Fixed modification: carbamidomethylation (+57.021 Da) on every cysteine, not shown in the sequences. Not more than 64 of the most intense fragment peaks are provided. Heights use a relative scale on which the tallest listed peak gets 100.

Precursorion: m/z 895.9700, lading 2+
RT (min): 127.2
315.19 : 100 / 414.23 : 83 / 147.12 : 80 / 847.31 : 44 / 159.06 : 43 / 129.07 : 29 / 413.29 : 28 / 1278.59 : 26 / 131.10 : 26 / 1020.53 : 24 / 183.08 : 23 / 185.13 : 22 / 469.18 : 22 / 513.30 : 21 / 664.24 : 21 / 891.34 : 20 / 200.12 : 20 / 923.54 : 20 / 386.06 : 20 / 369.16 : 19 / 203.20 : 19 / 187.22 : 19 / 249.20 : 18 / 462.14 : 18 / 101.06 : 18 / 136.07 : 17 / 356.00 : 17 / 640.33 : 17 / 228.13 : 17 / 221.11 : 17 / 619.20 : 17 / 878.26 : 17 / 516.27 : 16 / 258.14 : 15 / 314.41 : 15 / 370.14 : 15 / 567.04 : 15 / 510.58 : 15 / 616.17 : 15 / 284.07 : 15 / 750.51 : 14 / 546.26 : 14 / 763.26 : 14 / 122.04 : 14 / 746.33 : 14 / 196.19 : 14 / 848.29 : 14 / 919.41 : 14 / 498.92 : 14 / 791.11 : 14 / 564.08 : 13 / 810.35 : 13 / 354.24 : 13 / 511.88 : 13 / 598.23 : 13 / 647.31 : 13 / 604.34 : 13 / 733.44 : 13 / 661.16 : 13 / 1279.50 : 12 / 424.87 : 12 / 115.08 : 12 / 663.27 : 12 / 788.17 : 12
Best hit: DAQVVPEELFFQLQK (99%)
Elemental formula: C83H127N19O25
Calculated mass: 1789.9251 Da
Share of listed intensity explained: 34%
Protein match: Extracellular matrix organizing protein FRAS1 (Fras1, Q80T14)
Protein positions: 1624-1638
Species: Mus musculus
Order not shown by the fragments: D1-A2, P6-E8, Q12-Q14
Annotated peaks: y(1) (147.12); a(2) (159.06); b(2) (187.22); y(2)-NH3 (258.14); b(3) (315.19); b(4) (414.23); b(5) (513.30); y(4) (516.27); y(5) (663.27); y(6) (810.35); y(7) (923.54); y(10) (1278.59); y(10) 13C (1279.50)

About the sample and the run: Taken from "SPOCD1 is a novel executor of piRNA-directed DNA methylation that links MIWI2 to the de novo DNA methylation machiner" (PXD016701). organism=Mus musculus. Experimental condition: material: foetal testis; time: embryonic day 16.5; genotype: Spocd1 HA-tagged (Spocd1HA/+); treatment: benzonase; extract: anti-HA immunoprecipitation. Enzyme: trypsin. Spectra were acquired by HCD fragmentation; the instrument was Orbitrap Fusion Lumos. Expect fragment mass errors of up to 0.5 m/z.